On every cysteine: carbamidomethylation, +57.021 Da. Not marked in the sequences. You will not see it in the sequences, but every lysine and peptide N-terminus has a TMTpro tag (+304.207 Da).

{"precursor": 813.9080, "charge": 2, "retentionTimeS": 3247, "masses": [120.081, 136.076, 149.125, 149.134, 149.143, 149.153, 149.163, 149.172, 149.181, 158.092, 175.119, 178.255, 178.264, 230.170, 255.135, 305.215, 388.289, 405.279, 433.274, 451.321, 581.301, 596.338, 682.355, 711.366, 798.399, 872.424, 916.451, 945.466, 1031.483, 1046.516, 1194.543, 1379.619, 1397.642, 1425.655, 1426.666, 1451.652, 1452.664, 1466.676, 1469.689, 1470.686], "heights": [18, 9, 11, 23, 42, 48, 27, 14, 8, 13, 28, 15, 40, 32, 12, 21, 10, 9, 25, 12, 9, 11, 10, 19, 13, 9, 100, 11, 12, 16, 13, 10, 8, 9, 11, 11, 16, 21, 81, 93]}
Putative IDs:
1. QYDSFTFTASR | 99%
Modifications: only the fixed ones | Calculated mass: 1625.8010 Da | Explained intensity: 37% | Backbone bonds with an ion: 7 of 10 | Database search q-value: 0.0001 | Observed mass: 1625.801 Da | Residues the ladder does not order: F7-S10
Assignments: imm F (120.081); imm Y (136.076); y1-NH3 (158.092); y1 (175.119); whole tag (305.215); a1 (405.279); b1 (433.274); y5 (581.301); b2 (596.338); y6 (682.355); b3 (711.366); b4 (798.399); y8 (916.451); b5 (945.466); y9 (1031.483); b6 (1046.516); y10 (1194.543)

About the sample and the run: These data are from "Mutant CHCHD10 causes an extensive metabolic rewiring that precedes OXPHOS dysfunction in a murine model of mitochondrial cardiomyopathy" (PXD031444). The sample was taken from Mus musculus. Sample conditions: material: heart. The peptides result from digestion with trypsin. Instrument: Orbitrap Fusion Lumos, HCD.